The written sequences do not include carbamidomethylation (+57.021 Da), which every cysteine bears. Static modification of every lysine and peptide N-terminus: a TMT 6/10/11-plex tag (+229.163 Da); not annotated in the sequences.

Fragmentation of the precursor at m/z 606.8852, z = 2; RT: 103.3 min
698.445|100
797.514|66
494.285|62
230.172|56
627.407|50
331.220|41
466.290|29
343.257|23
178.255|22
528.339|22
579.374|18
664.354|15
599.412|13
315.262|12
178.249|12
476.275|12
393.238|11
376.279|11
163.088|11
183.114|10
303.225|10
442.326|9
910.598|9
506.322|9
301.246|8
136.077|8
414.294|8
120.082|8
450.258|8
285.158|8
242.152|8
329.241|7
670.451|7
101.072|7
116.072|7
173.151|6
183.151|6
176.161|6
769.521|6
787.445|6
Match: LAGGVAVIQVG [99%]
Modifications: only the fixed ones; Chemical formula: C52[13C]4H98N13[15N]O15; Precursor error: +9.7 ppm; Explained intensity: 52%; Backbone bonds with an ion: 7 of 10; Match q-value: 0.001; Source protein: Chaperonin GroEL (groEL, B8FNT7); Position in protein: 370-380; Protein's organism: Desulfitobacterium hafniense; Order taken from the database: Q9-G11
Peak annotations: {"immonium Q": 101.072, "intact tag": 230.172, "y3-18": 285.158, "a1": 315.262, "b1": 343.257, "b2": 414.294, "b4": 528.339, "a5": 599.412, "b5": 627.407, "a6": 670.451, "b6": 698.445, "a7": 769.521, "b7": 797.514, "b8": 910.598}

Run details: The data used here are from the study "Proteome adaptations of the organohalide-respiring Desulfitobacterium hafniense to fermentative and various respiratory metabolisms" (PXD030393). This one is from Desulfitobacterium hafniense DCB-2. Experimental condition: strain: DCB-2; material: cells; extract: OFF-Gel peptide fraction; fraction: 06. Digest: trypsin. Mass spectrometer: Orbitrap Fusion Lumos. Fragmentation method: HCD.